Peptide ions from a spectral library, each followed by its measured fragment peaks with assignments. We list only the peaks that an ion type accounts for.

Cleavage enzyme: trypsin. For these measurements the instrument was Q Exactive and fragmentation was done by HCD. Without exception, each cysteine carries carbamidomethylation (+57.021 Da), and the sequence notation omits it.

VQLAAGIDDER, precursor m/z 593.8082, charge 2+
    101.072|15 <imm(Q)>
    102.056|19 <imm(E)>
    175.120|34 <y(1)>
    211.108|28 <b(2)-NH3>
    228.135|100 <b(2)>
    242.151|14 <int AGI>
    304.162|41 <y(2)>
    341.219|22 <b(3)>
    704.322|32 <y(6)>
    775.359|44 <y(7)>
    846.396|46 <y(8)>
    959.481|73 <y(9)>
Match probability: 99%

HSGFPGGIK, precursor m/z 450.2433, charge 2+
    110.072|100 <imm(H)>
    120.081|8 <imm(F)>
    129.103|48 <y(1)-H2O>
    130.087|21 <y(1)-NH3>
    143.118|9 <int GI-CO>
    147.113|29 <y(1)>
    171.113|8 <int GI>
    197.104|5 <a(2)>
    212.103|5 <int PGG>
    225.099|15 <b(2)>
    325.188|5 <int PGGI>
    429.191|7 <b(4)>
    441.235|19 <prec-H2O++>
    471.294|24 <y(5)>
    622.275|6 <b(7)-H2O>
    640.281|10 <b(7)>
    675.384|9 <y(7)>
    762.416|22 <y(8)>
Match probability: 99%